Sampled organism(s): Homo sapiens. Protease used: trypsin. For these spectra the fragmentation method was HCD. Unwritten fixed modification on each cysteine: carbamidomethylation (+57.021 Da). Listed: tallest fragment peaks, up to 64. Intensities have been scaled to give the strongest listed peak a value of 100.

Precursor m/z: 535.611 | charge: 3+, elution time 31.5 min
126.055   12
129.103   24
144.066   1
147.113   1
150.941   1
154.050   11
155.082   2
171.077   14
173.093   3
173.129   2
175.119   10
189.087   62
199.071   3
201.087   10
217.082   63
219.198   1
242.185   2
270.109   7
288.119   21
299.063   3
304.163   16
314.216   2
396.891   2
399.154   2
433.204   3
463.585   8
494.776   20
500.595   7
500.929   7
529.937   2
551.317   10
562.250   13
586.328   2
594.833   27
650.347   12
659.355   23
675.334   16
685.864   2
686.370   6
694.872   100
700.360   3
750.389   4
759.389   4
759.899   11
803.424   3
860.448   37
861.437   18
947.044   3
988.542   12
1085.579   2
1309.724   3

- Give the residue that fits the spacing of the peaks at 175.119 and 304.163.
  Observed difference: 129.044. Matching residue: glutamate (E). Residue mass: 129.043.

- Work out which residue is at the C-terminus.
  Residue: arginine (R).

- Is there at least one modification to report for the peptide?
  None.

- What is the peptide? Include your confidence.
  1. SEAESLKGKLEEER (prob. 99%)

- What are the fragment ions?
  internal EA-CO at 173.093 | y1 at 175.119 | a2 at 189.087 | b2-H2O at 199.071 | internal EA at 201.087 | b2 at 217.082 | internal LK at 242.185 | b3-H2O at 270.109 | b3 at 288.119 | y2 at 304.163 | internal KGK at 314.216 | b4-H2O at 399.154 | y3 at 433.204 | y12³⁺ at 463.585 | y8²⁺ at 494.776 | precursor-NH3³⁺ at 529.937 | y9²⁺ at 551.317 | y4 at 562.250 | y10²⁺ at 594.833 | y11-H2O²⁺ at 650.347 | y11²⁺ at 659.355 | y5 at 675.334 | y12-H2O²⁺ at 685.864 | y12²⁺ at 694.872 | y13-H2O²⁺ at 750.389 | y13²⁺ at 759.389 | y6 at 803.424 | y7 at 860.448 | y8 at 988.542